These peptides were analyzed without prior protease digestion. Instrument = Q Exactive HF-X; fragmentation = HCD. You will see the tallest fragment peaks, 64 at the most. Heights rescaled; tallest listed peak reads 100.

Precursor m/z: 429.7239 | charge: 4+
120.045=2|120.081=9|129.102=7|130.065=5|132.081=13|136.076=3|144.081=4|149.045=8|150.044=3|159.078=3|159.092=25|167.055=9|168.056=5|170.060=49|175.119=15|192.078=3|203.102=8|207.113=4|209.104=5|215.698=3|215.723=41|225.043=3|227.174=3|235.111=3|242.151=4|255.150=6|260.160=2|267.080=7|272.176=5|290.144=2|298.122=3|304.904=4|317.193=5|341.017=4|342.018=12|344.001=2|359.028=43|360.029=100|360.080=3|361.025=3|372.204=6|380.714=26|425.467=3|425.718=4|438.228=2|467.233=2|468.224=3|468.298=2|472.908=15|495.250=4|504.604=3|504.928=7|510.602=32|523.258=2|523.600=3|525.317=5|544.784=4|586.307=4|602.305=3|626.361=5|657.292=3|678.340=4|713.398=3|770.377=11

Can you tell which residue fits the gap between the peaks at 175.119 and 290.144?
The match is aspartate (D): gap 115.025, residue mass 115.027.

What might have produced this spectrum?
{"WLGRDVNDWKRDR": "99%"}

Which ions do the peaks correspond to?
y_1 (175.119); y_2 (290.144); y_5++ (380.714); y_6++ (438.228); y_7++ (495.250); y_8++ (544.784); y_9++ (602.305); y_11+++ (472.908); y_12+++ (510.602); y_5-NH3++ (372.204); a_2 (272.176); precursor-NH3++++ (425.467); internal-DWKR (586.307); imm W (159.092); precursor-NH3++++ iso1 (425.718)

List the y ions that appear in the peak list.
y1, y2, y5, y6, y7, y8, y9, y11 and y12.

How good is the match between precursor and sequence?
Using the theoretical m/z of 429.7236, one obtains an error of +0.8 ppm.

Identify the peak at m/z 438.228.
Peak m/z 438.228 -> y_6++: the last 6 residues (DWKRDR), charge 2+.